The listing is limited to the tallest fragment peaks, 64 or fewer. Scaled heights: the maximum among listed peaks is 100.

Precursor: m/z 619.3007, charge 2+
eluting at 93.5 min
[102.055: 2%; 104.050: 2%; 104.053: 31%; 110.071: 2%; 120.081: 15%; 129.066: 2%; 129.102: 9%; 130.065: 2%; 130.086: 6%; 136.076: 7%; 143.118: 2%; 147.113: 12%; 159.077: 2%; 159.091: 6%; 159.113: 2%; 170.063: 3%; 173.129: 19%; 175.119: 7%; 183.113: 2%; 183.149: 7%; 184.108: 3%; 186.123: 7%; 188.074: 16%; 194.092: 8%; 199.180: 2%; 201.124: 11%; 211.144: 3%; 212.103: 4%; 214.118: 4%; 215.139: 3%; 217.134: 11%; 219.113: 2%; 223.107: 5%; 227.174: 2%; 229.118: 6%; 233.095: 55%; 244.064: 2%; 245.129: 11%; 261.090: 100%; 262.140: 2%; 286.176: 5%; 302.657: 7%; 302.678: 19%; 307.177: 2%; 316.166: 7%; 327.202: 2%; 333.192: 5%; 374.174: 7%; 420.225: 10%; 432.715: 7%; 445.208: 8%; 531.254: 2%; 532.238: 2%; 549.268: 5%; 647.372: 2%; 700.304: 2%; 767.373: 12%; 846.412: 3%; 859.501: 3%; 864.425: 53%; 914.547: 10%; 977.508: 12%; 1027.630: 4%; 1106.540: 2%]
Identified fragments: 102.055 -> imm(E) | 104.053 -> imm(M) | 120.081 -> imm(F) | 129.102 -> y1-H2O+ | 130.086 -> y1-NH3+ | 147.113 -> y1+ | 159.091 -> imm(W) | 183.149 -> int(LP-CO) | 211.144 -> int(LP) | 217.134 -> int(PF-CO) | 219.113 -> int(FA) | 233.095 -> a2+ | 245.129 -> int(PF) | 261.090 -> b2+ | 316.166 -> y2-NH3+ | 333.192 -> y2+ | 374.174 -> b3+ | 420.225 -> y3+ | 432.715 -> y7++ | 445.208 -> int(PFAE) | 531.254 -> y4-H2O+ | 532.238 -> y4-NH3+ | 549.268 -> y4+ | 767.373 -> y6+ | 846.412 -> y7-H2O+ | 864.425 -> y7+ | 977.508 -> y8+
Sequence: MELPFAESWK
Reliability: very high
Mods: none

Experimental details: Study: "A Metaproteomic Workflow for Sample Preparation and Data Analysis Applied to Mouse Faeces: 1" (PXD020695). Sample details: organism: mouse gut metagenome; material: faeces. The digest was prepared with trypsin. The instrument was Q Exactive HF, and the fragmentation method was HCD.